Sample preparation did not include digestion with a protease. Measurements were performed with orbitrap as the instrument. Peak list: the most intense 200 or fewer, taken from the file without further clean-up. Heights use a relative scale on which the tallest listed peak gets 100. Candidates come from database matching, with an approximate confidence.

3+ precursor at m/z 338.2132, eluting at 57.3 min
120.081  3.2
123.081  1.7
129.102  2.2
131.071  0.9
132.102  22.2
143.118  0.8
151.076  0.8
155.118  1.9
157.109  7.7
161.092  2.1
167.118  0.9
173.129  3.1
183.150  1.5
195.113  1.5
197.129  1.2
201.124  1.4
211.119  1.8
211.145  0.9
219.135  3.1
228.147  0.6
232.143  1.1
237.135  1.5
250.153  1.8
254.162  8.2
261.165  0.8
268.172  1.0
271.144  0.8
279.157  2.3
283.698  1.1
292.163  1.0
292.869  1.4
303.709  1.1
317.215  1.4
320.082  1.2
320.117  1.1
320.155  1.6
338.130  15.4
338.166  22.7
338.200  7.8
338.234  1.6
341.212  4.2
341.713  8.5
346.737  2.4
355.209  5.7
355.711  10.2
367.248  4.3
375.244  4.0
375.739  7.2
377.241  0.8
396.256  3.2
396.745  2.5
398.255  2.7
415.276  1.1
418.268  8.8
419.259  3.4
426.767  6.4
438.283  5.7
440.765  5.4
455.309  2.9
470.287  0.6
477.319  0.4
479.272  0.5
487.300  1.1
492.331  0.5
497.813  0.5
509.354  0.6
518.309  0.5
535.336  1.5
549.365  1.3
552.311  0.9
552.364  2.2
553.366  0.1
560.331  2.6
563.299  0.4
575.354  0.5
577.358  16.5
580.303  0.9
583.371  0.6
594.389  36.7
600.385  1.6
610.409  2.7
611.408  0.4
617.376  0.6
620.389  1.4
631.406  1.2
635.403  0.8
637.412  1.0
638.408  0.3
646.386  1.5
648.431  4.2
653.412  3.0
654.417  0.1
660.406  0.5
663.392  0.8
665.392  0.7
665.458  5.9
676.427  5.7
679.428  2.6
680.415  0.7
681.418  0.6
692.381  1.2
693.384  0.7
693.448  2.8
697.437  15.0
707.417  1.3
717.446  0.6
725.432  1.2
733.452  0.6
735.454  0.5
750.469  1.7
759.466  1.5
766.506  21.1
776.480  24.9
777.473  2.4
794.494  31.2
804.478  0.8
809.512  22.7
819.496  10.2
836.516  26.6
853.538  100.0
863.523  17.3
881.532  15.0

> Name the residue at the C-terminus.
Residue: leucine or isoleucine (L/I).

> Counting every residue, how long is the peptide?
It contains 9 residues.

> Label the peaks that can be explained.
132.102 = y1, 219.135 = y2, 419.259 = y4, 575.354 = y5, 646.386 = y6, 759.466 = y7, 254.162 = b2, 367.248 = b3, 438.283 = b4, 594.389 = b5, 693.448 = b6, 794.494 = b7, 881.532 = b8, 201.124 = y2-H2O, 237.135 = b2-NH3, 577.358 = b5-NH3, 676.427 = b6-NH3, 776.480 = b7-H2O, 777.473 = b7-NH3, 863.523 = b8-H2O, 665.458 = a6, 766.506 = a7, 853.538 = a8

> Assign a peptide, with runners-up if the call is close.
RPLARVTSL
Certainty: 99%